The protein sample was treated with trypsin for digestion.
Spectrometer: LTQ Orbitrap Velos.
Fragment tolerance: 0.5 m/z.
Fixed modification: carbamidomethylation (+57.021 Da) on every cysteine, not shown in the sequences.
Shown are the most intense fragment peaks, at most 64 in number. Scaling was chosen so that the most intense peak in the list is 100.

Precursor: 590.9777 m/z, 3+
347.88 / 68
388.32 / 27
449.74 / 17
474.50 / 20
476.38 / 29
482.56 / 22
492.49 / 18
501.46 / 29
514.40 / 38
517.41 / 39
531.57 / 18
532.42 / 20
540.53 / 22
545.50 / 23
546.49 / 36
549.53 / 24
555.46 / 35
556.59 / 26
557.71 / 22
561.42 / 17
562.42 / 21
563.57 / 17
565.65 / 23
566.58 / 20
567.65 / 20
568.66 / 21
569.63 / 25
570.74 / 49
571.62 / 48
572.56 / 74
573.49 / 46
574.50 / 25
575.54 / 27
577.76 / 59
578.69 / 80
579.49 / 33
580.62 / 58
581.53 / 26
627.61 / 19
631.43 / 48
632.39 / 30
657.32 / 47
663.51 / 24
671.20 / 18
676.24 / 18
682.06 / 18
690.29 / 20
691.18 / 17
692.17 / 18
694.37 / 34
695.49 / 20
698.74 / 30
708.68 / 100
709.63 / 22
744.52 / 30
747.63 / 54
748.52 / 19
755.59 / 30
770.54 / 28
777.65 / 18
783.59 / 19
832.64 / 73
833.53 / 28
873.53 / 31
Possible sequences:
1. KDNDALLQEINAALDK, probability 0.99
Molecular formula: C75H127N21O28; Monoisotopic mass: 1769.9159 Da; Precursor mass error: -2.6 ppm; Backbone bonds with an ion: 8 of 15; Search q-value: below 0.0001; Order not fixed by the main ion series: K1-L6, A13-L14, D15-K16
What each peak is: 449.74 [b8++] | 501.46 [y9++] | 514.40 [b9++] | 517.41 [y5] | 570.74 [b10++] | 631.43 [y6] | 657.32 [b6] | 663.51 [b12++] | 744.52 [y7] | 755.59 [b14++] | 770.54 [b7] | 873.53 [y8]